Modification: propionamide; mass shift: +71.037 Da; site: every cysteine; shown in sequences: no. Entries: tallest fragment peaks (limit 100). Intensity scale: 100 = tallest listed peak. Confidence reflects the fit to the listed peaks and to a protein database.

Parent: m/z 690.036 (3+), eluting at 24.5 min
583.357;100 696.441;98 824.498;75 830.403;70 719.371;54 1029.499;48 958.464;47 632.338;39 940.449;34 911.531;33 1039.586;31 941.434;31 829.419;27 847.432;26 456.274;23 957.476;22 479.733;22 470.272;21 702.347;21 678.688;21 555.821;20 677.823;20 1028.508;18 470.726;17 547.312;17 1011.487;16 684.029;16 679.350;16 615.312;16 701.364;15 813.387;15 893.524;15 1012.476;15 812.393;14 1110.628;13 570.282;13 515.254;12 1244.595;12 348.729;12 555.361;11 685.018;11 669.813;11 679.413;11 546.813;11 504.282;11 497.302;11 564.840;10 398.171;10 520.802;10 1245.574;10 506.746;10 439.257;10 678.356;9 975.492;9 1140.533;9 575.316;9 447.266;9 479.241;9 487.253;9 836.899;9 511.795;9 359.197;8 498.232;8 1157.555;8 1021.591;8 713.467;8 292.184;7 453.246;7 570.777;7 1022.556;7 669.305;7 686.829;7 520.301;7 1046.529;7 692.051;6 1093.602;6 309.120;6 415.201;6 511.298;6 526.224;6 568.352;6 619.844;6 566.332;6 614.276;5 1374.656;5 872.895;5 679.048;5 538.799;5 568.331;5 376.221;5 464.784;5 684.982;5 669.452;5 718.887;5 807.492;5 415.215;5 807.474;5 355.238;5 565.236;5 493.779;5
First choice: KAAAQLLQSQAQQ[-17.0265]SGAQQTK, probability 0.55; else KAAAQLLQSQAQ[-17.0265]QSGAQQTK, probability 0.15; else something else, probability 0.30
The fragments leave the site open.
Precursor neutral mass: 2067.086 Da
Fragment annotation, assuming the first:
583.357	b6
696.441	b7
824.498	b8
830.403	y8
719.371	y7
1029.499	y10
958.464	y9
632.338	y6
940.449	y9-H2O
911.531	b9
1039.586	b10
941.434	y9-NH3
456.274	b9++
479.733	y9++
470.272	b5
702.347	y7-NH3
555.821	b11++
677.823	y13-H2O++
470.726	y9-H2O++
547.312	b11-NH3++
1011.487	y10-H2O
684.029	precursor-H2O+++
615.312	y6-NH3
701.364	y7-H2O
813.387	y8-NH3
893.524	b9-H2O
1012.476	y10-NH3
812.393	y8-H2O
1110.628	b11
570.282	y11-H2O++
515.254	y10++
1244.595	y12
348.729	b7++
555.361	a6
679.413	b7-NH3
546.813	b11-H2O++
504.282	y4
398.171	internal-AQQ[-17.0265]S
506.746	y10-NH3++
1140.533	y11-NH3
575.316	y5
447.266	b9-H2O++
487.253	y4-NH3
511.795	b10-NH3++
359.197	y3-NH3
1157.555	y11
1021.591	b10-H2O
292.184	b6++
453.246	b5-NH3
570.777	y11-NH3++
1022.556	b10-NH3
686.829	y13++
520.301	b10++
1093.602	b11-NH3
511.298	b10-H2O++
619.844	b12++
566.332	b6-NH3
614.276	y12-NH3++
376.221	y3
718.887	b14++
807.474	b8-NH3
355.238	internal-QLL

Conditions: Biological source: Homo sapiens. Conditions of this sample: material: cerebral cortex; clinical group: chronic traumatic encephalopathy; extract: sarkosyl-insoluble fraction. Enzyme: trypsin. The measurements were made on timsTOF Pro.